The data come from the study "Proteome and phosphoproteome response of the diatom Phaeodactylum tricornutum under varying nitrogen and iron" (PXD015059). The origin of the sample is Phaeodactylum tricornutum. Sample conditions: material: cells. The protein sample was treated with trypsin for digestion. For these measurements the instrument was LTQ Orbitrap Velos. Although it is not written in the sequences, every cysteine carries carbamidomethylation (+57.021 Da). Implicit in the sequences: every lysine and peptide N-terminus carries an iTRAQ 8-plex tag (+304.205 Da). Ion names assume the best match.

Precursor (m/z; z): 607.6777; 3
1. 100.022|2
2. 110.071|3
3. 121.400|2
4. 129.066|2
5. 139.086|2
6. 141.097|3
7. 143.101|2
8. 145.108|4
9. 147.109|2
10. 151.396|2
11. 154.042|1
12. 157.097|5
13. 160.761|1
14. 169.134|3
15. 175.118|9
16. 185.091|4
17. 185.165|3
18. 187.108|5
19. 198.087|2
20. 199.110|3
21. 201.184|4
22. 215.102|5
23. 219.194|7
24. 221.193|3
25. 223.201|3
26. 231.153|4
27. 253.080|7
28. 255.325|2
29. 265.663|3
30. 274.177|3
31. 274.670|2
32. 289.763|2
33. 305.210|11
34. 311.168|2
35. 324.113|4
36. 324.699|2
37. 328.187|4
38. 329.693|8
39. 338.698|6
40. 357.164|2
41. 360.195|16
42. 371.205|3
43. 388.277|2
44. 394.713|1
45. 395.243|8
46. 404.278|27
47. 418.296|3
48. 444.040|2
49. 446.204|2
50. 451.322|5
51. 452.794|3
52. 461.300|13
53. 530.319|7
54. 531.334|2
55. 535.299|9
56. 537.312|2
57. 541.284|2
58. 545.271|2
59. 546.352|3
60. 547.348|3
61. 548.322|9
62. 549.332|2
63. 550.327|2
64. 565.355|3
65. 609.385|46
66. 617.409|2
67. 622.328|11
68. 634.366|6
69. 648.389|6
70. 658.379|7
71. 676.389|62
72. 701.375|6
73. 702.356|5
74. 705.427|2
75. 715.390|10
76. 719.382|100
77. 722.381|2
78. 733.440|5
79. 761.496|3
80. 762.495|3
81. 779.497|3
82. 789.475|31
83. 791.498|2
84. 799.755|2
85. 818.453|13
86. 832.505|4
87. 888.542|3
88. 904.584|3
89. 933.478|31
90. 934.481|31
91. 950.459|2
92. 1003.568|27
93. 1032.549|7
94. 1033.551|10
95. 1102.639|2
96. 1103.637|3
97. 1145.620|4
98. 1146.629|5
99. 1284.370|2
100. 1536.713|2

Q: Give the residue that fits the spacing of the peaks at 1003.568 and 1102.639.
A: The distance between the peaks is 99.071, which fits the residue mass of valine (V), 99.068.

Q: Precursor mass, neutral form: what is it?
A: (m/z − 1.00728) × 3 = 1820.011 Da.

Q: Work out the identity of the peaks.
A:
175.118: y1+ +R
535.299: y4+ +FNV
622.328: y5+ +S
719.382: y6+ +P
360.195: y6++
818.453: y7+ +V
933.478: y8+ +N[Deamidated]
1032.549: y9+ +V
1145.620: y10+ +L
404.278: b1+ +V
461.300: b2+ +G
676.389: b4+ +SQ
789.475: b5+ +L
888.542: b6+ +V
1003.568: b7+ +N[Deamidated]
1102.639: b8+ +V
371.205: y3-NH3+
701.375: y6-H2O+
702.356: y6-NH3+
530.319: b3-H2O+
658.379: b4-H2O+
157.097: int PS-CO
185.091: int PS
187.108: int VN[Deamidated]-CO
215.102: int VN[Deamidated]
328.187: int LVN[Deamidated]
446.204: int PSFN
545.271: int PSFNV
305.210: intact tag
934.481: y8+ isotope
1146.629: y10+ isotope

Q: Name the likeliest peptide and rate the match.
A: {"VGSQLVN[Deamidated]VPSFNVR": "99%"}

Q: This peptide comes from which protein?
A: Small ribosomal subunit protein uS4 N-terminal domain-containing protein (PTTT1_LOCUS29513, A0A8J9X856), residues 128 to 141.